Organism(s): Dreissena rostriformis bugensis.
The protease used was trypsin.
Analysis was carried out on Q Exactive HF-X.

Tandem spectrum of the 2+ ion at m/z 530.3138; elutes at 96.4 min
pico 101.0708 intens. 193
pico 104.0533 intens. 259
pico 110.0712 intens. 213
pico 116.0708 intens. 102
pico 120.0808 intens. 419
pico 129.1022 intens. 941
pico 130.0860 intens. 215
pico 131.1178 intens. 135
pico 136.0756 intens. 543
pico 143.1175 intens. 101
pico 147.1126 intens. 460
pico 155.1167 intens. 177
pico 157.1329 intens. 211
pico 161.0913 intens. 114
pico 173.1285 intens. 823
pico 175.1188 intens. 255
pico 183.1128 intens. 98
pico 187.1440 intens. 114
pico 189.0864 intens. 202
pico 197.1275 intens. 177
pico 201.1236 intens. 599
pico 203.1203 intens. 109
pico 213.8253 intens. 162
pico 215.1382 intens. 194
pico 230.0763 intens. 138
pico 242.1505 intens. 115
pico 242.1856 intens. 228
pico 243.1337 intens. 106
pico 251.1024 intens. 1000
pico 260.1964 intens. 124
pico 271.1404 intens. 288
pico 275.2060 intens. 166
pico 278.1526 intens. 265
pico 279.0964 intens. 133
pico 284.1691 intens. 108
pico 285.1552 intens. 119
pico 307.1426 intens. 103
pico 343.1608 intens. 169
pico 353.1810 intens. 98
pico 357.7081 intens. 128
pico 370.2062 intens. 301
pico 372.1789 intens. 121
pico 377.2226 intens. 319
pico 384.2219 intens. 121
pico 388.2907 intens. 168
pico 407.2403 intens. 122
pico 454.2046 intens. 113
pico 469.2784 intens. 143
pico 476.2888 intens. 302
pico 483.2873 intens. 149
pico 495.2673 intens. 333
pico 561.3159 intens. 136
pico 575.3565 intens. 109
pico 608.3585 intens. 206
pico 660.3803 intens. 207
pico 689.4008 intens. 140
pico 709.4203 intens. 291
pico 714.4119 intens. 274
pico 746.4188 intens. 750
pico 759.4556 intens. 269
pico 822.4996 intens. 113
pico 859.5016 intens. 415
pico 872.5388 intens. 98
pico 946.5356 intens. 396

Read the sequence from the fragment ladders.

A neutral mass of 1058.613 Da follows from the precursor at m/z 530.3138 with charge 2+.

y ions in order from the C-terminus, measured from water plus a proton (19.018):
y1 147.1126: +128.0948 = K
y2 278.1526: +131.0400 = M
y3 377.2226: +99.0700 = V
y4 476.2888: +99.0662 = V
y5 575.3565: +99.0677 = V
y6 689.4008: +114.0443 = N
y7 746.4188: +57.0180 = G
y8 859.5016: +113.0828 = L/I
y9 946.5356: +87.0340 = S
Last y ion to MH+: 113.08 = L/I

Spectrum assigned to LSLGNVVVMK (calc. 1058.616 Da). Telling L from I takes more than these masses.

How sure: 99%
Labelled peaks: 129.1022 y1-H2O, 173.1285 a2, 746.4188 y7, 201.1236 b2, 147.1126 y1, 859.5016 y8, 946.5356 y9, 377.2226 y3, 476.2888 y4, 370.2062 int(GNVV), 271.1404 int(GNV), 278.1526 y2, 104.0533 immonium M, 130.0860 y1-NH3, 689.4008 y6, 384.2219 int(LGNV), 285.1552 int(LGN), 575.3565 y5, 183.1128 b2-H2O